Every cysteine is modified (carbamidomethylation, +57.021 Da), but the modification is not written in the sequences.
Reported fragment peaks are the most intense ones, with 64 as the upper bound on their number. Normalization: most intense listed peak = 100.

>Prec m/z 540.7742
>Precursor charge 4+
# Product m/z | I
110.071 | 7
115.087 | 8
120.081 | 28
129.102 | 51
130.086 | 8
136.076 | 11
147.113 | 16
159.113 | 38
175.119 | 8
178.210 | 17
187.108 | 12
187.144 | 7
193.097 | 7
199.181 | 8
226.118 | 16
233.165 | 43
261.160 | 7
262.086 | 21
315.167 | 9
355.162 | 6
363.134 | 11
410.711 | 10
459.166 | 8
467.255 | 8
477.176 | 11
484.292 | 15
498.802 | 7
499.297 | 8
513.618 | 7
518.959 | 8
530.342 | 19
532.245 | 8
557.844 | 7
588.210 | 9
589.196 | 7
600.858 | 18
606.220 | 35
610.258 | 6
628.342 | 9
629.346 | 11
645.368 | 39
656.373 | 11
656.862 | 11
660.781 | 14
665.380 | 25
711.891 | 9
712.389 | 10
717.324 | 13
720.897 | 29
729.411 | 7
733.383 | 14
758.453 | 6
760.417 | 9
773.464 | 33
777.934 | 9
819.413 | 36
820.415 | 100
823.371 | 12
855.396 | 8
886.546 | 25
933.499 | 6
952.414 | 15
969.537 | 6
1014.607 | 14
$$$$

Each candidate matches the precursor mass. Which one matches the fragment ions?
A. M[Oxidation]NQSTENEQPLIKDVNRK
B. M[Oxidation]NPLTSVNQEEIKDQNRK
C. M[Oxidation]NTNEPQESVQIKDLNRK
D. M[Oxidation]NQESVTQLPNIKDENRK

C fits best.

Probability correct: 99%
Peak labels:
147.113 → y1
530.342 → y4
645.368 → y5
773.464 → y6
886.546 → y7
1014.607 → y8
600.858 → y10^2
665.380 → y11^2
729.411 → y12^2
777.934 → y13^2
518.959 → y13^3
262.086 → b2
363.134 → b3
477.176 → b4
606.220 → b5
129.102 → y1-H2O
130.086 → y1-NH3
628.342 → y5-NH3
498.802 → y8-H2O^2
499.297 → y8-NH3^2
656.373 → y11-H2O^2
656.862 → y11-NH3^2
720.897 → y12-NH3^2
459.166 → b4-H2O
588.210 → b5-H2O
589.196 → b5-NH3
315.167 → SVQ internal
355.162 → EPQ internal